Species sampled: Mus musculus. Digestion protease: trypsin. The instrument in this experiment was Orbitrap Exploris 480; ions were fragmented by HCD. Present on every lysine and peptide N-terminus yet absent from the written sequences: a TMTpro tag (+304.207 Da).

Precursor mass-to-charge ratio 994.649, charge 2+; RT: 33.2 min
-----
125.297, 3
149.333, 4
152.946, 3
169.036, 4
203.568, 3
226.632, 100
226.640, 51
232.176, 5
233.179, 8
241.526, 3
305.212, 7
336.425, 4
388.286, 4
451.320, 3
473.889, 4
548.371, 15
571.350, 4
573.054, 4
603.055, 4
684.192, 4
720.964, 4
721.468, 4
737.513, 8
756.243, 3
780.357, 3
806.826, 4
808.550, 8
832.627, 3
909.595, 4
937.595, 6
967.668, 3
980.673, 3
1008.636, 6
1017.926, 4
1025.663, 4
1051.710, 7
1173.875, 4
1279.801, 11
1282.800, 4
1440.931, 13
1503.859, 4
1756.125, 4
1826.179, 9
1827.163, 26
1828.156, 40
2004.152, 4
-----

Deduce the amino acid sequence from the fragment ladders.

Precursor neutral mass is 1987.283 Da (m/z 994.649, charge state 2+).

Here is the y series, read from the C-terminus and starting from water plus a proton (19.018):
y1 451.320: +432.302 = K(+304.21)
y2 548.371: +97.051 = P
y3 980.673: +432.302 = K(+304.21)
y4 1051.710: +71.037 = A
MH+ - last y ion: 936.58 = a stretch of undetermined residues

The b-ion series, read from the N-terminus, with a start of 1.007 (one proton):
b1 737.513: +736.506 = K(+304.21) with the terminal +304.21
b2 808.550: +71.037 = A
b3 937.595: +129.045 = E
b4 1008.636: +71.041 = A
b5 1440.931: +432.295 = K(+304.21)
The whole peptide (MH+ - H2O) lies 529.35 above the last b ion, matching a gap that fits K(+304.21) + P (order open)

The matched peptide reads KAEAKPK and has a calculated mass of 1987.294 Da.

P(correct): 99%
Marked peaks: 451.320 [y1] | 548.371 [y2] | 980.673 [y3] | 1051.710 [y4] | 737.513 [b1] | 808.550 [b2] | 937.595 [b3] | 1008.636 [b4] | 1440.931 [b5] | 720.964 [b5^2] | 909.595 [a3] | 305.212 [intact tag] | 721.468 [b5^2 M+1]